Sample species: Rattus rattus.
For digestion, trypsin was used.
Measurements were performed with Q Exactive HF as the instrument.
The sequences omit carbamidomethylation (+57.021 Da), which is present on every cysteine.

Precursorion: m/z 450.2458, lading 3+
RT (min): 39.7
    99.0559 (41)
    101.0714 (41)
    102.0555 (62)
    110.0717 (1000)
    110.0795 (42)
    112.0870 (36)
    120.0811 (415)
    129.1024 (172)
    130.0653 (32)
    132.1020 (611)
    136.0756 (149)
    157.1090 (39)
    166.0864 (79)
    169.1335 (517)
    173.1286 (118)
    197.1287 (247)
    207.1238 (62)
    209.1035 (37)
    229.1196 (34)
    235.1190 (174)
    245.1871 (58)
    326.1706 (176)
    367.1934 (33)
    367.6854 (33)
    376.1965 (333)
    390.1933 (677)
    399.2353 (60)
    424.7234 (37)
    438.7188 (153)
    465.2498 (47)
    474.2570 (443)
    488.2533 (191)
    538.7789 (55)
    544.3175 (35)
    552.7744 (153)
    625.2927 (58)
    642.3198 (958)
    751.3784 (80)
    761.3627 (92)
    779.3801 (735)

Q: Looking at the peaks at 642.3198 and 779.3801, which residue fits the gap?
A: A difference of 137.0603 is observed; it matches histidine (H), residue mass 137.0589.

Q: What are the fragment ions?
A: 102.06 [imm E], 110.07 [imm H], 112.09 [imm R-NH3], 132.10 [y1], 169.13 [int. PV-CO], 197.13 [int. PV], 207.12 [int. HP-CO], 229.12 [int. VE], 235.12 [int. HP], 245.19 [y2], 326.17 [int. PVE], 390.19 [b7^2+], 399.24 [b3], 438.72 [b8^2+], 488.25 [b9^2+], 552.77 [b10^2+], 625.29 [b6-NH3], 642.32 [b6], 761.36 [b7-H2O], 779.38 [b7]

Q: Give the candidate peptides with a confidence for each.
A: RLEAGDHPVELL 99%

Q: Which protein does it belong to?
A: SPARC (Sparc, P16975, Rattus norvegicus), residues 203 to 214.